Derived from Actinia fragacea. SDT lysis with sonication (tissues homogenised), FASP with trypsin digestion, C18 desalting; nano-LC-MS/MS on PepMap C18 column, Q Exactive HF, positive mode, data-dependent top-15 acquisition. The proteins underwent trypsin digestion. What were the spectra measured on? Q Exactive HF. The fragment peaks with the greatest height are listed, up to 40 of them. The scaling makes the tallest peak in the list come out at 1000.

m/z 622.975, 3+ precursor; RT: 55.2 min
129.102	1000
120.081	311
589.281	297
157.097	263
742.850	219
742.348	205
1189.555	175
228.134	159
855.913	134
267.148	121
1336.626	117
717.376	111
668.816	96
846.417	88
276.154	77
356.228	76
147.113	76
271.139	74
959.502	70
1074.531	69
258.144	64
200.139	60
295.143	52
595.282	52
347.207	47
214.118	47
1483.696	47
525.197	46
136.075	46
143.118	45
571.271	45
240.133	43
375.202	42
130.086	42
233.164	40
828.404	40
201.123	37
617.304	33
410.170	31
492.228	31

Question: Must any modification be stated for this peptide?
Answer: Nope.

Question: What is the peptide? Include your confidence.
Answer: GVGGIFFDDLEKPSEEK
Probability correct: 0.99
Other contenders: none

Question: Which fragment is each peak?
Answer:
- y1, 147.113
- y2, 276.154
- y4, 492.228
- y5, 589.281
- y5^2+, 295.143
- y6, 717.376
- y7, 846.417
- y8, 959.502
- y9, 1074.531
- y10, 1189.555
- y10^2+, 595.282
- y11, 1336.626
- y11^2+, 668.816
- y12, 1483.696
- y12^2+, 742.348
- y15^2+, 855.913
- b2, 157.097
- b3, 214.118
- b4, 271.139
- y1-NH3, 130.086
- y2-H2O, 258.144
- y5-H2O, 571.271
- y7-H2O, 828.404
- a2, 129.102
- prec-NH3^3+, 617.304
- int GGI, 228.134
- int GGIF, 375.202
- int FFD, 410.170
- int FFDD, 525.197
- F immonium, 120.081
- y12^2+ isotope, 742.850

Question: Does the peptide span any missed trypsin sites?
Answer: None present.